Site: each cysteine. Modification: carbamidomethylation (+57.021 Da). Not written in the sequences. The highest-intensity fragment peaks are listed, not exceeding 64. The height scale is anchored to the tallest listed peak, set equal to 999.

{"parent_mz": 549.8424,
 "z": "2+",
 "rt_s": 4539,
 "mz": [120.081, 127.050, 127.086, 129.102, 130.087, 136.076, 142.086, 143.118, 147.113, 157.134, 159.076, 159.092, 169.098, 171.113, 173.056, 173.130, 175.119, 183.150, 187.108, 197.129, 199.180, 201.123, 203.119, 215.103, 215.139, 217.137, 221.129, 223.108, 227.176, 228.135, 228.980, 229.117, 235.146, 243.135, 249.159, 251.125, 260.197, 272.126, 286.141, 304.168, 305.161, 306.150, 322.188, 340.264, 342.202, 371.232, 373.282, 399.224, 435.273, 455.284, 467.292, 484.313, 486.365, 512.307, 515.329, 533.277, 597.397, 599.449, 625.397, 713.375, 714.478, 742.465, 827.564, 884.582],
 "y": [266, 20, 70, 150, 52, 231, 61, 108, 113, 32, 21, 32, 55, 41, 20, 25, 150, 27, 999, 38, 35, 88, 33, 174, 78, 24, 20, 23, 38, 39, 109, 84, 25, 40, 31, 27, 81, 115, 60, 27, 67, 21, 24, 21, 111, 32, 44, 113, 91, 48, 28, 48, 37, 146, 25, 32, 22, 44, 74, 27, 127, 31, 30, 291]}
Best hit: DVGIDLLLLK
Confidence in the match: 0.99
Chemical formula: C51H91N11O15 | Theoretical neutral mass: 1097.6696 Da | Error: +0.6 ppm | Matched intensity: 57% | Precursor neutral mass: 1097.670 Da | Order not shown by the fragments: D1-V2
Interpreted peaks:
a2 187.108
y8 884.582
b2 215.103
y1-H2O 129.102
y6 714.478
b3 272.126
internal GIDL 399.224
y1 147.113
internal IDL 342.202
internal GI-CO 143.118
internal ID-CO 201.123
internal ID 229.117
y2 260.197
internal GID 286.141
y1-NH3 130.087
internal IDLL 455.284
y5 599.449
y3 373.282
internal GI 171.113
internal LL 227.176
y4 486.365
internal LL-CO 199.180
y7 827.564

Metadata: Sample conditions: organism: Metallosphaera javensis and Candidatus Micrarchaeota ARM-1; material: whole cells; treatment: co-culture with symbiont ARM-1. The proteins underwent trypsin digestion. Acquisition: HCD on Orbitrap Exploris 480.